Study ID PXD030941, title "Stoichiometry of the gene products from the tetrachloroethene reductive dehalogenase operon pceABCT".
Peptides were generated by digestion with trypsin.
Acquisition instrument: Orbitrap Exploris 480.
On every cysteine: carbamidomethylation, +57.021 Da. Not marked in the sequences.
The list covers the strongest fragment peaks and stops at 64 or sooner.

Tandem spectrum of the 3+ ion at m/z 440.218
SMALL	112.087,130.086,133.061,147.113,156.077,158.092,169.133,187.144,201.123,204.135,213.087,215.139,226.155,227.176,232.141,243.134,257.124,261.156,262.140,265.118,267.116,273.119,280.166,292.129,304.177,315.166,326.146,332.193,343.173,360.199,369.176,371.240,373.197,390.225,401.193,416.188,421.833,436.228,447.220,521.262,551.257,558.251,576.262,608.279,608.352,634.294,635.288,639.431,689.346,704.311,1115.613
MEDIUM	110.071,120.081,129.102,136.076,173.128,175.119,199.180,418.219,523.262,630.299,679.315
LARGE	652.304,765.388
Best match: RFNPDLEDQGK 99%
Modifications: none | Chemical formula: C56H87N17O20 | Backbone bonds with an ion: 8 of 10 | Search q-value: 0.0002 | Measured neutral mass: 1317.632 Da
Fragment matches:
| m/z | ion |
|---|---|
| 112.087 | imm R-NH3 |
| 120.081 | imm F |
| 129.102 | y(1)-H2O+ |
| 130.086 | y(1)-NH3+ |
| 147.113 | y(1)+ |
| 204.135 | y(2)+ |
| 304.177 | b(2)+ |
| 315.166 | y(3)-NH3+ |
| 332.193 | y(3)+ |
| 390.225 | a(3)+ |
| 401.193 | b(3)-NH3+ |
| 418.219 | b(3)+ |
| 447.220 | y(4)+ |
| 576.262 | y(5)+ |
| 630.299 | b(5)+ |
| 689.346 | y(6)+ |